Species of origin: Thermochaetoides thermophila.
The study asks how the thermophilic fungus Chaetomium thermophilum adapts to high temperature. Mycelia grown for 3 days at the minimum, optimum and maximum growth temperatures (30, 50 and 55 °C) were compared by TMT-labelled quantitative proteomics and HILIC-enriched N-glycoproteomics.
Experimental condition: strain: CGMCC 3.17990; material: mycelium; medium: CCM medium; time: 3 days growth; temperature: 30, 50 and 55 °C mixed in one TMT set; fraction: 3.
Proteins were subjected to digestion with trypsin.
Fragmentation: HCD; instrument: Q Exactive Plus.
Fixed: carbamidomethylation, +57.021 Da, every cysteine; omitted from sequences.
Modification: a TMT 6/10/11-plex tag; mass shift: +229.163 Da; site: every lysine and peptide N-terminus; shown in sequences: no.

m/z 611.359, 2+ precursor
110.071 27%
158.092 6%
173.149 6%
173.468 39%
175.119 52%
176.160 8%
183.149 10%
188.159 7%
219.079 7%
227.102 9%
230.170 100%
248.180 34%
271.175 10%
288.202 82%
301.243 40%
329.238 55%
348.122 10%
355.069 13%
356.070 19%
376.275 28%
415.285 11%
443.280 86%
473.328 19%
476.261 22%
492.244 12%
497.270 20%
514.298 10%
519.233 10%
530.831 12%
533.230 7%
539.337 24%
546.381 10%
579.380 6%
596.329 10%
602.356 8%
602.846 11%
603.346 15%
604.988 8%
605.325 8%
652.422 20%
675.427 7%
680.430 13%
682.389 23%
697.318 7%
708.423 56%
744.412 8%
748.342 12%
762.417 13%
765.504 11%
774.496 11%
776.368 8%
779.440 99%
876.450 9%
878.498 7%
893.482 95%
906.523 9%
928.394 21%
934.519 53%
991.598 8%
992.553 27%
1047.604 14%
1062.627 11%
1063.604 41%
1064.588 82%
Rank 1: VNPPAPELR
Chance of being right: 99%
Mods: only the fixed ones; Elemental formula: C52[13C]4H93N14[15N]O15; Calculated mass: 1220.7080 Da; Matched intensity: 60%; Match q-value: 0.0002; Source protein: Zn(2)-C6 fungal-type domain-containing protein (CTHT_0015780, G0S229); Order not shown by the fragments: P4-A5, P6-E7
Labelled peaks: tag ion 230.170, y7 779.440, y8 893.482, b2 443.280, y2 288.202, b5 708.423, b1 329.238, b7 934.519, y1 175.119, a1 301.243, y6 682.389, y4-NH3 497.270, parent-NH3++ iso1 603.346, b8 1047.604, a5 680.430, y7-NH3 762.417, int PPAPE 492.244, parent-NH3++ 602.846, a2 415.285, y2-NH3 271.175, y4 514.298, a7 906.523, y8-NH3 876.450, int PE 227.102, parent-H2O++ 602.356, int PPAPEL 605.325, y1-NH3 158.092